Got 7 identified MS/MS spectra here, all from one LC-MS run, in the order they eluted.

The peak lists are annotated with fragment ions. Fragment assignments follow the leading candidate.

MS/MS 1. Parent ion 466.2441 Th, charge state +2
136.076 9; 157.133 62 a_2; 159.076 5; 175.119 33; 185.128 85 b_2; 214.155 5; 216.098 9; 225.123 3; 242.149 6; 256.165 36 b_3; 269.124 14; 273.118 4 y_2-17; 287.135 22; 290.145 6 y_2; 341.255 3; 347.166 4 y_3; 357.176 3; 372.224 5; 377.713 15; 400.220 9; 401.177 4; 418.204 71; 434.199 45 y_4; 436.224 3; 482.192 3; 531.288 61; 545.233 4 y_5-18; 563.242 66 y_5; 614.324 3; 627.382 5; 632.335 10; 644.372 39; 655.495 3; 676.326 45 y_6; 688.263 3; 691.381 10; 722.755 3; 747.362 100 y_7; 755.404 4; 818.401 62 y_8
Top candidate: IAALESGRD
Match probability: 99%
Theoretical neutral mass: 930.4771 Da
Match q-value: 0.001
Protein's organism: Candidatus Thiodictyon
Order taken from the database: R8-D9

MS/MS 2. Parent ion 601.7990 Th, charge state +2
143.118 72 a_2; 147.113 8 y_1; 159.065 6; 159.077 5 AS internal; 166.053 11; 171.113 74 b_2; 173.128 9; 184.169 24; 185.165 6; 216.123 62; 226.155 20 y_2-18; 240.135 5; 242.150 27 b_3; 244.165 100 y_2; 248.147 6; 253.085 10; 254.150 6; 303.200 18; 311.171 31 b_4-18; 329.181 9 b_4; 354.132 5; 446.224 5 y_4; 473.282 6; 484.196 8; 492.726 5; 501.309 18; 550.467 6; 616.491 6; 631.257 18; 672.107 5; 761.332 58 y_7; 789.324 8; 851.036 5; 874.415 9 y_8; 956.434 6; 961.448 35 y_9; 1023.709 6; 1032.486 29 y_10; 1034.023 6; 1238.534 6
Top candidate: AVASIGEESDPK
Match probability: 99%
Theoretical neutral mass: 1201.5826 Da
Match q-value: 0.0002
Protein's organism: Candidatus Thiodictyon
Order taken from the database: A1-V2, G6-E8, S9-D10

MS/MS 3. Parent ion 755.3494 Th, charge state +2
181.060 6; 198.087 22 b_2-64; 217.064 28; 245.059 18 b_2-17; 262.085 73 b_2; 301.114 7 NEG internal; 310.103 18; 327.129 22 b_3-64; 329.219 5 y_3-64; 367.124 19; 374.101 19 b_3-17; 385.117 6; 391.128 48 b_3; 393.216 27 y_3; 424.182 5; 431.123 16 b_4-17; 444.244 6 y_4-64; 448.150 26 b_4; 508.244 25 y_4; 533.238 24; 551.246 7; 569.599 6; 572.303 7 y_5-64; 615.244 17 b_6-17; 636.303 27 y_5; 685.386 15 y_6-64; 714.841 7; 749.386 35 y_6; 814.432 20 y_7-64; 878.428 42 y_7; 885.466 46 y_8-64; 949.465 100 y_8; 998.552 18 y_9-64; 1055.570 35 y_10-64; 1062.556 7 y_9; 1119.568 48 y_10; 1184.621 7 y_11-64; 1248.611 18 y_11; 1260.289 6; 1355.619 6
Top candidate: M[Oxidation]NEGLAEIQDM[Oxidation]VK
Match probability: 99%
Theoretical neutral mass: 1508.6851 Da
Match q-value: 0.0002
Protein's organism: Candidatus Thiodictyon
Order taken from the database: M1-N2, M11-K13

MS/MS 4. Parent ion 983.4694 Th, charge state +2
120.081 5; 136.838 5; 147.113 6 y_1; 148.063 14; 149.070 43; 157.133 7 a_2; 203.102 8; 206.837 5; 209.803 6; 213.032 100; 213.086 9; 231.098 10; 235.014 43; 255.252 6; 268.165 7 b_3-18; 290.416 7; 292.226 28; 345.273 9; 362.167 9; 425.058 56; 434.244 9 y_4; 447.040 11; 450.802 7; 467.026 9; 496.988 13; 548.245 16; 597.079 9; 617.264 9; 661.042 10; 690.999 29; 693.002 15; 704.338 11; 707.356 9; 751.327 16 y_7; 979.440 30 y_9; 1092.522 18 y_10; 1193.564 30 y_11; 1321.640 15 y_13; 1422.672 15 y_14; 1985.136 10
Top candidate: AITEETGATIDISDDGMVK
Match probability: 90%
Theoretical neutral mass: 1964.9249 Da
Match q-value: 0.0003
Protein's organism: Candidatus Thiodictyon
Order taken from the database: A1-E5, G7-A8, D11-I12, S13-D15, G16-V18

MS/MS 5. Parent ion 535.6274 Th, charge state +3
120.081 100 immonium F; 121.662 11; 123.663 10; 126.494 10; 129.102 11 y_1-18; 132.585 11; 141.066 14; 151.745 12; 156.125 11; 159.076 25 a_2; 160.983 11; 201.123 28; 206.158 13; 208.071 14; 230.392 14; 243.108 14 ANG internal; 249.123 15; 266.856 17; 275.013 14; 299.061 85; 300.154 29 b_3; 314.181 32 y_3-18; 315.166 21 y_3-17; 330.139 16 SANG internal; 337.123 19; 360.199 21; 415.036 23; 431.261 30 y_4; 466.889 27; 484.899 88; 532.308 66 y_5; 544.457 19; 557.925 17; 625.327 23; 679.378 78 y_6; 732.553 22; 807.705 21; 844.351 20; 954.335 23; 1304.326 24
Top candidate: ADLLSANGAIFTVQGK
Match probability: 90%
Theoretical neutral mass: 1603.8570 Da
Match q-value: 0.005
Protein's organism: Candidatus Thiodictyon
Order taken from the database: A1-L3, L4-I10, V13-K16

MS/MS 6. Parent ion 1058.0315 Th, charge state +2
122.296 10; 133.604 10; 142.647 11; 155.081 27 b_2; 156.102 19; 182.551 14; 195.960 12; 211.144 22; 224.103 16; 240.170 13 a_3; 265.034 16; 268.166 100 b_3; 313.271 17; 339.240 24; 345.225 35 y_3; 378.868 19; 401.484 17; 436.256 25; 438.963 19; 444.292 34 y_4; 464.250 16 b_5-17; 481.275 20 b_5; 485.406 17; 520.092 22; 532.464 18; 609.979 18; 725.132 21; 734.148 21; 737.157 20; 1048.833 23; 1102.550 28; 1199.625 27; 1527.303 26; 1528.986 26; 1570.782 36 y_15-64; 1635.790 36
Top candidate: GPLVNPIEM[Oxidation]GM[Oxidation]GSLQDVLGR
Match probability: 90%
Theoretical neutral mass: 2114.0500 Da
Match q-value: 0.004
Protein's organism: Candidatus Thiodictyon
Order taken from the database: G1-P2, V4-N5, P6-D16, L18-R20

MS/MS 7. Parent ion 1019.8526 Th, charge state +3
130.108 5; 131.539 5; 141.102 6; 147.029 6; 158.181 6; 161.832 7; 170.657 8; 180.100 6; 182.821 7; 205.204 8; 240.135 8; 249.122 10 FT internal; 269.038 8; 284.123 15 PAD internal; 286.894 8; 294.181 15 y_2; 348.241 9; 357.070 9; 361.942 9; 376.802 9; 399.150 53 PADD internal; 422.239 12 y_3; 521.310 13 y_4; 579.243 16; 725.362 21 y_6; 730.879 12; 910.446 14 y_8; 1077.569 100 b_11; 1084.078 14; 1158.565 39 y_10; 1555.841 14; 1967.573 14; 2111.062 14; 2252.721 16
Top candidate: GHQPVASSSLIPADDPTLLFTNAGM[Oxidation]VQFK
Match probability: 90%
Theoretical neutral mass: 3056.5277 Da
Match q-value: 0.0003
Protein's organism: Candidatus Thiodictyon
Order taken from the database: G1-I11, P12-L19, F20-T21, N22-A23, G24-M25, F28-K29

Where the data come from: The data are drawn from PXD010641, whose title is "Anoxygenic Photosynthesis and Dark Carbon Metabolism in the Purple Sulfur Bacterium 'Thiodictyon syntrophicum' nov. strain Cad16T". The origin of the sample is Candidatus Thiodictyon syntrophicum str. Cad16. Purple sulfur bacterium str. Cad16T cultures were incubated in dialysis bags in the Lake Cadagno chemocline for three months. Samples were taken during day (light) and night (dark) to compare the proteome by label-free quantitative proteomics. Sample conditions: strain: Cad16T; genome: GCA_002813775.1; material: cells from in situ dialysis bag culture; medium: autotrophic Pfennig's medium II; setting: Lake Cadagno chemocline, in situ. Proteins were proteolysed with trypsin. Fragment spectra were generated by HCD and measured on Q Exactive.